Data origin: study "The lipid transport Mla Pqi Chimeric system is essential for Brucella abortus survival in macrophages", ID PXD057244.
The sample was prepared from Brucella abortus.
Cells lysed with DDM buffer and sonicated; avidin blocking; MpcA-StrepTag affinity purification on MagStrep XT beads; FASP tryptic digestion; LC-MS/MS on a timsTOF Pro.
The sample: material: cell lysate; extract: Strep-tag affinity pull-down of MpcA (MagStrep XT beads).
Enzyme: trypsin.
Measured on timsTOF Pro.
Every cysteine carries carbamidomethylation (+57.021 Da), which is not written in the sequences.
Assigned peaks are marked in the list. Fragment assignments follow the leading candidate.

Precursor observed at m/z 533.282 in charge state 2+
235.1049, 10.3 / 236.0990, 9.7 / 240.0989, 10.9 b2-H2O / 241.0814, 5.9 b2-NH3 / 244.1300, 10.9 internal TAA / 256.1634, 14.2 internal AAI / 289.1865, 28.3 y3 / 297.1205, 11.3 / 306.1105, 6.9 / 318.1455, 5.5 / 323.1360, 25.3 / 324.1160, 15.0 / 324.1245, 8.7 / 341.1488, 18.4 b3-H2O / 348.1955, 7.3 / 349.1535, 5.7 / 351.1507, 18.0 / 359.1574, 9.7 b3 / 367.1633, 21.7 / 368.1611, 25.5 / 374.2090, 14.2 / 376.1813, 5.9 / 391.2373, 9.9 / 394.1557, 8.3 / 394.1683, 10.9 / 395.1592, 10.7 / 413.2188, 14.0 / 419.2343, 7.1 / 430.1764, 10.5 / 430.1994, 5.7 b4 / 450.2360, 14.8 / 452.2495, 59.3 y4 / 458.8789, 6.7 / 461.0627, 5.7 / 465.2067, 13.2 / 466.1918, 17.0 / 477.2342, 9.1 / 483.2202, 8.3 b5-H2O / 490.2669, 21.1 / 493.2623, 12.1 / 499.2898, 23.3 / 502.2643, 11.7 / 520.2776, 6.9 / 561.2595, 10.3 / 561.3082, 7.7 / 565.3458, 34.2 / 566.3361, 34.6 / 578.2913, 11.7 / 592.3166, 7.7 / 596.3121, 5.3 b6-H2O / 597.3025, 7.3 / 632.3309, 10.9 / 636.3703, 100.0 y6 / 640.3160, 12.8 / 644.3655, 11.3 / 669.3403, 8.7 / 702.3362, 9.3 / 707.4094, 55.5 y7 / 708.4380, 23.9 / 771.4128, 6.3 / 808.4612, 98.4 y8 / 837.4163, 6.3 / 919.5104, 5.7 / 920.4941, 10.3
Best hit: EQTAAIYAAK
Probability: 99%
Other candidates: -
Monoisotopic mass: 1064.5502 Da; Share of listed intensity explained: 41%; Bond coverage: 5 of 9; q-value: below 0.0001; Species: Brucella abortus; Precursor neutral mass: 1064.549 Da; Residues whose order the peaks leave open: E1-Q2, A5-I6, A8-K10